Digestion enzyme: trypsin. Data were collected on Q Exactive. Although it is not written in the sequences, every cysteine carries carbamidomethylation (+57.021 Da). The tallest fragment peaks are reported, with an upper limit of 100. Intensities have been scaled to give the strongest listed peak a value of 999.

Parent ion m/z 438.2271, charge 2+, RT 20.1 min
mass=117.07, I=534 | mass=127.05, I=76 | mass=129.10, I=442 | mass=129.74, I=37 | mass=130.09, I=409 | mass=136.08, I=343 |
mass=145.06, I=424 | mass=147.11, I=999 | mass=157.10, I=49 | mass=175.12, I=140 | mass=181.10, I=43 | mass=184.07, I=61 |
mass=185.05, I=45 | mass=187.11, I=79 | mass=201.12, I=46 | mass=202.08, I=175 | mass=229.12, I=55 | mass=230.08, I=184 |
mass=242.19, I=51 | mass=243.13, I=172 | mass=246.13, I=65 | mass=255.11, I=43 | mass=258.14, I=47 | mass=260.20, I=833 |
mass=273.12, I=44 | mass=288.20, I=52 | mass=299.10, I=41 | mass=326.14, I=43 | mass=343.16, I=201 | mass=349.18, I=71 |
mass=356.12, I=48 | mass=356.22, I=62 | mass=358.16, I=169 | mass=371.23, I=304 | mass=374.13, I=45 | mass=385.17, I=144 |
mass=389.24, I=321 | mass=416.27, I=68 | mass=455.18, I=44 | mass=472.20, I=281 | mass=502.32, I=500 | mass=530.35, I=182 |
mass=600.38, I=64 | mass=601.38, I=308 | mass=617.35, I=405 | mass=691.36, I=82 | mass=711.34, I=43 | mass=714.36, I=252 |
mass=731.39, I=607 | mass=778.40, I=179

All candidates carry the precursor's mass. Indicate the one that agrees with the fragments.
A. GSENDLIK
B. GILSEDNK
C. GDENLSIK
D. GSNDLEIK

The answer is D.

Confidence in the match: 0.99
Peak annotations:
a2: 117.07
b2-H2O: 127.05
y1-H2O: 129.10
y1-NH3: 130.09
b2: 145.06
y1: 147.11
int. SN-H2O: 184.07
int. DL-CO: 201.12
int. SN: 202.08
int. DL: 229.12
int. ND: 230.08
y2-H2O: 242.19
int. LE: 243.13
y2: 260.20
int. NDL: 343.16
b4-H2O: 356.12
int. DLE: 358.16
y3-H2O: 371.23
b4: 374.13
y3: 389.24
int. NDLE: 472.20
y4: 502.32
y5: 617.35
y6-NH3: 714.36
y6: 731.39